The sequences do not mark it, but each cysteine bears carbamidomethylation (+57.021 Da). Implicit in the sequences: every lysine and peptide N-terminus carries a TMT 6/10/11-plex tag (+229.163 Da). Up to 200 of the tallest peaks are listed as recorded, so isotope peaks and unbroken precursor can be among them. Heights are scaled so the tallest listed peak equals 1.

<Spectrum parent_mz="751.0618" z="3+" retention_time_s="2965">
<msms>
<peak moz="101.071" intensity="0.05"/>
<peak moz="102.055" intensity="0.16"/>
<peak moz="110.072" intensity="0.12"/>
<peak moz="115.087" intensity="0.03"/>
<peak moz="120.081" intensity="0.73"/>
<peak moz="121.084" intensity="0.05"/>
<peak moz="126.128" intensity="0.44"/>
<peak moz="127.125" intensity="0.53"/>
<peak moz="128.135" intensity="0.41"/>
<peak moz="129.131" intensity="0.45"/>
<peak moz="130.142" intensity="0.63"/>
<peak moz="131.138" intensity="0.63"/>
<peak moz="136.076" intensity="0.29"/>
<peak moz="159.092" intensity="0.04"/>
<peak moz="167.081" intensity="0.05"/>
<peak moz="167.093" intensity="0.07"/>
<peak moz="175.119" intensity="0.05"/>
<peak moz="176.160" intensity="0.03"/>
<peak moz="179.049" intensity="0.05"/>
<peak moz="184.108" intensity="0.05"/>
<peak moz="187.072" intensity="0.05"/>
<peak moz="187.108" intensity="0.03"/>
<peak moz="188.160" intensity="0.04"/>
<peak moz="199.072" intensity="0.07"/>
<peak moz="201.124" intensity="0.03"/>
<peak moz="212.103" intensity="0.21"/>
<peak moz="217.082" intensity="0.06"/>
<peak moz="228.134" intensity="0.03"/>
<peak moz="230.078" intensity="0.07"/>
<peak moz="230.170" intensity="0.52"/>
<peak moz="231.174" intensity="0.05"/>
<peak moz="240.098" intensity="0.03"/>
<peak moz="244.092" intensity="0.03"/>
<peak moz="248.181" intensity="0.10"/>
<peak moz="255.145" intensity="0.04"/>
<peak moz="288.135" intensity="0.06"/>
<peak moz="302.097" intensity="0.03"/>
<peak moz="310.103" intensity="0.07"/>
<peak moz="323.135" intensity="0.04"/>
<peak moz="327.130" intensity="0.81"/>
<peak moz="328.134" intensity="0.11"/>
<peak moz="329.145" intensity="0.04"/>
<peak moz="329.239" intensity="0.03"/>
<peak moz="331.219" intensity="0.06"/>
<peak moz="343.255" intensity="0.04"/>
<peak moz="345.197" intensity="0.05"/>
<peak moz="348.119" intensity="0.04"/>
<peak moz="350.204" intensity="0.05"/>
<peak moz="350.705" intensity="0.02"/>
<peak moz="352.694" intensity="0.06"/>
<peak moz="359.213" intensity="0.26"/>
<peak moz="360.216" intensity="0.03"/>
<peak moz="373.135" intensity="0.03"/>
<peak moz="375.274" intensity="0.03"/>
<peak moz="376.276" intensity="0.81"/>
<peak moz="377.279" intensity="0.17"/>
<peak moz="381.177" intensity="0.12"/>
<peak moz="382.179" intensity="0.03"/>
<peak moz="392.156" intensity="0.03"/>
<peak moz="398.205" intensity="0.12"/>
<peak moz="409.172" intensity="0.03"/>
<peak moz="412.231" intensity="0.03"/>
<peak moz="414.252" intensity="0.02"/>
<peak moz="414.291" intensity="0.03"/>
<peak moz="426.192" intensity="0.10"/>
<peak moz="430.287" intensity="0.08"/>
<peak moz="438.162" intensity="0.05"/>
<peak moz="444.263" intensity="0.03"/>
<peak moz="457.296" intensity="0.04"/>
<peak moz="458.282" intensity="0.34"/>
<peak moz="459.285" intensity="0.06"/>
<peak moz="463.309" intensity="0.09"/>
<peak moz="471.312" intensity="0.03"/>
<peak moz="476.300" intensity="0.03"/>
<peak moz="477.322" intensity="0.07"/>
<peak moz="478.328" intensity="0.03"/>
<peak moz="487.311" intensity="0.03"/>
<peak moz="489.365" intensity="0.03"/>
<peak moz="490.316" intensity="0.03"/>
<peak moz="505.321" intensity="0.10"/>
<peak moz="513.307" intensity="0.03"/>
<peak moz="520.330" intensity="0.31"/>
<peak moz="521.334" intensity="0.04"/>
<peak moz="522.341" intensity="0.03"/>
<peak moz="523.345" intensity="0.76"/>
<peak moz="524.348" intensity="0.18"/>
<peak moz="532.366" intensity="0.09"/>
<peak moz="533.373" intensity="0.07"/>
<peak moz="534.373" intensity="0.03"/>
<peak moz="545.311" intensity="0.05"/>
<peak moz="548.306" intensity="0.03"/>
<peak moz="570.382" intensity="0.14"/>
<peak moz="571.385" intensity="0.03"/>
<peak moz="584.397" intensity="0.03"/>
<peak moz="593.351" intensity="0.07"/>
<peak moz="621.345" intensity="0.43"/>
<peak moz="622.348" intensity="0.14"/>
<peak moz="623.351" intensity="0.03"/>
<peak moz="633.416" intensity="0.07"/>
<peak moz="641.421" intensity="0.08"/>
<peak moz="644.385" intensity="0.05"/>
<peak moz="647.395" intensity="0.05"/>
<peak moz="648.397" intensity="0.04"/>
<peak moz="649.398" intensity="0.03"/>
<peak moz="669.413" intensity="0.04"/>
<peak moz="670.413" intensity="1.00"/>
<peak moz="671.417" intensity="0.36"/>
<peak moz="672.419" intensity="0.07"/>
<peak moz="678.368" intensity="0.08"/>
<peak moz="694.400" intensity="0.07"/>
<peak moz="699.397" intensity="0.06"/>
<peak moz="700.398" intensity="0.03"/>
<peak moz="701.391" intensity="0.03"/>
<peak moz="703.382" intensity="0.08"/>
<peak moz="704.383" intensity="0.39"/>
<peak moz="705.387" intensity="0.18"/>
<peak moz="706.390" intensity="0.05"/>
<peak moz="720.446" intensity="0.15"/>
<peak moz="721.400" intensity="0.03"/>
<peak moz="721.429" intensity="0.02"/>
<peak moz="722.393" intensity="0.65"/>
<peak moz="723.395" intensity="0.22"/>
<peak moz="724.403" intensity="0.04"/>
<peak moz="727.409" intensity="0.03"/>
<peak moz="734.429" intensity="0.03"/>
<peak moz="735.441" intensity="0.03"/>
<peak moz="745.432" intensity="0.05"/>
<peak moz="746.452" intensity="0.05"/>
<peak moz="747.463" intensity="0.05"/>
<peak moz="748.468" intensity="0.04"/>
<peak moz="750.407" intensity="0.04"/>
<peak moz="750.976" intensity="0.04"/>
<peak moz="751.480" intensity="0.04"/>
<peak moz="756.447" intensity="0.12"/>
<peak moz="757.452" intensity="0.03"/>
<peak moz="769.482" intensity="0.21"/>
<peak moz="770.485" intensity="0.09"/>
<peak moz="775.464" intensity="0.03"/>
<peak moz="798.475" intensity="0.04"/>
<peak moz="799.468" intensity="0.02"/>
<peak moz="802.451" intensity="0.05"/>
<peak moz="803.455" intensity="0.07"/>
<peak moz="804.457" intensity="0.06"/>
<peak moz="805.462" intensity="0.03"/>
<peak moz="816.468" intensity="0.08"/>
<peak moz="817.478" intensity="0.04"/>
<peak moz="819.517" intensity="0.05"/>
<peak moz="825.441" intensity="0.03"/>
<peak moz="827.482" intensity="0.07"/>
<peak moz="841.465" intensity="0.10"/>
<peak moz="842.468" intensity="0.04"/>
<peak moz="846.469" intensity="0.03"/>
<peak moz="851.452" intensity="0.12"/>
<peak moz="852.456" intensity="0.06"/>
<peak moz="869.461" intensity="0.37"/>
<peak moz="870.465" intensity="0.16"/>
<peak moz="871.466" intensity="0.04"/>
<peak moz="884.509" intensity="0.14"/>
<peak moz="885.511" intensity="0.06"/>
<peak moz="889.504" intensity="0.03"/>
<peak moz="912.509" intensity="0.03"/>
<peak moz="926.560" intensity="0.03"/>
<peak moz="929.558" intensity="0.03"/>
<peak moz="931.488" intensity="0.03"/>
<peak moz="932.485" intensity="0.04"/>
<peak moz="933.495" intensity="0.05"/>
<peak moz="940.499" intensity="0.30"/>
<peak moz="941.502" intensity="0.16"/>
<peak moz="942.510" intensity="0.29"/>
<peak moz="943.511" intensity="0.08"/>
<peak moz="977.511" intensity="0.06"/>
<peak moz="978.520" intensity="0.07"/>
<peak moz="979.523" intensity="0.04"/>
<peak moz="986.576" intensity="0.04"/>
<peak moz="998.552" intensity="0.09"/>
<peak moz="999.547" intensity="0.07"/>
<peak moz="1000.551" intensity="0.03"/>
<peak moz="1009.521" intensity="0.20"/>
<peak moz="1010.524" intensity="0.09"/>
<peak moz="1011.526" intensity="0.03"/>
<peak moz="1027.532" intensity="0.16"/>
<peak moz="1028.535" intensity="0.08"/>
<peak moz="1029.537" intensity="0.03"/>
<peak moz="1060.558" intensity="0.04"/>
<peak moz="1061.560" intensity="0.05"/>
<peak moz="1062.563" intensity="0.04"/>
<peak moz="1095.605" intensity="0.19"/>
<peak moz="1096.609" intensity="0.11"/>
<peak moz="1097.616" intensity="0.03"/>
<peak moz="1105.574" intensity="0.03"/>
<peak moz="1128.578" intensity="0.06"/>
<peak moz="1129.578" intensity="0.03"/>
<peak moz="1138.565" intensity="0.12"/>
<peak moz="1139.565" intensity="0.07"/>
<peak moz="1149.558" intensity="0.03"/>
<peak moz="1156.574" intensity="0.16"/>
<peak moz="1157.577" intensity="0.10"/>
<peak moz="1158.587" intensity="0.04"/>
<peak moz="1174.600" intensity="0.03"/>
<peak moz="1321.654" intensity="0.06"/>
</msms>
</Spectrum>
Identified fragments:
670.413	y3
327.130	internal PND
376.276	y1
523.345	y2
120.081	immonium F
722.393	b4
131.138	reporter ion
130.142	reporter ion
127.125	reporter ion
230.170	intact tag
129.131	reporter ion
126.128	reporter ion
621.345	b3
128.135	reporter ion
704.383	b4-18
869.461	b5
671.417	y3 M+1
458.282	b2
940.499	b6
136.076	immonium Y
359.213	b1
723.395	b4 M+1
212.103	internal PN
769.482	y4
1009.521	b7-18
1095.605	y7
524.348	y2 M+1
705.387	b4-18 M+1
377.279	y1 M+1
1027.532	b7
1156.574	b8
870.465	b5 M+1
102.055	immonium E
941.502	b6 M+1
622.348	b3 M+1
884.509	y5
851.452	b5-18
1138.565	b8-18
328.134	internal PND M+1
1096.609	y7 M+1
841.465	a5
1157.577	b8 M+1
1010.524	b7-18 M+1
998.552	y6
770.485	y4 M+1
430.287	a2
1028.535	b7 M+1
593.351	a3
999.547	y6 M+1
1139.565	b8-18 M+1
694.400	a4
199.072	internal SE-18
672.419	y3 M+2
230.078	internal ND
885.511	y5 M+1
217.082	internal SE
459.285	b2 M+1
1128.578	a8
331.219	a1
852.456	b5-18 M+1
184.108	internal PN-28
121.084	immonium F M+1
706.390	b4-18 M+2
231.174	intact tag M+1
842.468	a5 M+1
724.403	b4 M+2
1158.587	b8 M+2
329.145	internal NDV
871.466	b5 M+2
912.509	a6
1011.526	b7-18 M+2
1097.616	y7 M+2
360.216	b1 M+1
1029.537	b7 M+2
1129.578	a8 M+1
1000.551	y6 M+2
548.306	y7^2+
623.351	b3 M+2
Assignment: EVYTFASEPNDVFFK (0.99)
Explained intensity: 72%
Backbone bonds with an ion: 14 of 14
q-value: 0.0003
Protein: Collagen alpha-3(VI) chain (COL6A3, P12111)
Residues whose order the peaks leave open: none

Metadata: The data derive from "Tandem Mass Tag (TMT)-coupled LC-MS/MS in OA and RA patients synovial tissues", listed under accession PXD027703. The material is from Homo sapiens. Recorded for this sample: run type: fraction series; material: synovial tissue; mixed groups: rheumatoid arthritis pools and osteoarthritis pools; extract: high pH reversed-phase peptide fraction. Cleavage enzyme: trypsin. Spectra from Q Exactive, fragmentation method HCD.